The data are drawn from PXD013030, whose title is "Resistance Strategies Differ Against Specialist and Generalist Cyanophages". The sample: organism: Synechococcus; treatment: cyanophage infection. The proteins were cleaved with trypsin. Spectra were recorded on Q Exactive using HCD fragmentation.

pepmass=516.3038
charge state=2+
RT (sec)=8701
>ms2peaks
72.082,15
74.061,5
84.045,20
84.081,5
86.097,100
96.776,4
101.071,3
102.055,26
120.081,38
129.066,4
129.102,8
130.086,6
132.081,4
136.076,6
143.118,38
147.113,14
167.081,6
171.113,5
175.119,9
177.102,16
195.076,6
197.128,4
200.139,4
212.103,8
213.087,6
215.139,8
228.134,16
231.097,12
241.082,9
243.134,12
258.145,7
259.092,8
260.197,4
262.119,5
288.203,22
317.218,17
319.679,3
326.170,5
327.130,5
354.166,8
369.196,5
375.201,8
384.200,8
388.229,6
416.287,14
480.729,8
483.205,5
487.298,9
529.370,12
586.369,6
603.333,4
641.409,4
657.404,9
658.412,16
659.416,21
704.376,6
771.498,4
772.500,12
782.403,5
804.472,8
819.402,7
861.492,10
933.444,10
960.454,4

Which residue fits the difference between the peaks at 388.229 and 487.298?
The gap comes to 99.069. The residue that fits is valine (V), residue mass 99.068.

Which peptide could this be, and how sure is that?
(+57.02)-LGFAVVGVGR
Est. probability: 85%
Alternatives: something else, 15%

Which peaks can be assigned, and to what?
mz,ion
72.082,imm(V)
86.097,imm(L/I)
120.081,imm(F)
143.118,a1
171.113,b1
175.119,y1
200.139,a2
228.134,b2
375.201,b3
388.229,y4
487.298,y5
586.369,y6
657.404,y7
804.472,y8
861.492,y9

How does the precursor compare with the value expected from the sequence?
Theoretical m/z 516.3035; mass error +0.7 ppm.

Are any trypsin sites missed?
No, none.

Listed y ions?
y1, y4, y5, y6, y7, y8 and y9.

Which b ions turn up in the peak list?
b1, b2 and b3.